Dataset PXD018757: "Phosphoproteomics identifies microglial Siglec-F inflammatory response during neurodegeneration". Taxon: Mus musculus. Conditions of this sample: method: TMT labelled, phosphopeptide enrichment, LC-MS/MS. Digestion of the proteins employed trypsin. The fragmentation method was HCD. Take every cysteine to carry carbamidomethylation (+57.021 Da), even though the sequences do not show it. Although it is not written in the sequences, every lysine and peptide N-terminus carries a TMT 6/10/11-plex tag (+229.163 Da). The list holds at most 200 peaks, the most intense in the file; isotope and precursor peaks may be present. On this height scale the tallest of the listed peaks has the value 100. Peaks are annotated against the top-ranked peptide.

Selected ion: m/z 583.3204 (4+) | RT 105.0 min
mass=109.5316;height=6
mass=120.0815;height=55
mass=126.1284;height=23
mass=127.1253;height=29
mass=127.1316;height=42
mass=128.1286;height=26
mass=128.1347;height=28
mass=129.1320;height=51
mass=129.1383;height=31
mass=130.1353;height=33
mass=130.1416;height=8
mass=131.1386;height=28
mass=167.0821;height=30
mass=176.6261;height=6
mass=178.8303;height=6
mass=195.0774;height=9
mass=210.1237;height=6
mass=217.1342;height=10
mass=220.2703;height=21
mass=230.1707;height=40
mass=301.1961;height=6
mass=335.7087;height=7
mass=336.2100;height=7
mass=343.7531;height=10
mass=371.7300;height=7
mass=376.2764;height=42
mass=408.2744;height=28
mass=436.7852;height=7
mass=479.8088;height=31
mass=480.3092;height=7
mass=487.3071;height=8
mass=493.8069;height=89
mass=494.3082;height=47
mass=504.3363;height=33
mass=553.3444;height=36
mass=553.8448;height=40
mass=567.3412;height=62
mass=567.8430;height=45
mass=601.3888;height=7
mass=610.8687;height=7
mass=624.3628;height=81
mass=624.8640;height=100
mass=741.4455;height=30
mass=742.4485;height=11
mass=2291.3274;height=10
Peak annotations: 120.0815 immonium F, 126.1284 reporter, 127.1253 reporter, 127.1316 reporter, 128.1286 reporter, 128.1347 reporter, 129.1320 reporter, 129.1383 reporter, 130.1353 reporter, 130.1416 reporter, 131.1386 reporter, 230.1707 whole tag, 301.1961 y3^2, 335.7087 y4-98^2, 343.7531 b2^2, 376.2764 y1, 408.2744 b3^2, 436.7852 b4^2, 487.3071 y2-17, 493.8069 b5^2, 494.3082 b5^2 iso1, 504.3363 y2, 567.3412 b6^2, 567.8430 b6^2 iso1, 601.3888 y3, 624.3628 b7^2, 624.8640 b7^2 iso1, 741.4455 y5-98, 742.4485 y5-98 iso1
Best candidate: KVEGNFNPFAS(+79.97)PQK 99%
Modifications: phosphorylation on S11
Formula: C95[13C]12H168N22[15N]3O30P
Theoretical neutral mass: 2329.2440 Da
Share of listed intensity explained: 81%
Cleavages seen: 9 of 13
Protein match: Protein ILRUN (Ilrun, Q3TT38)
Location: 205-218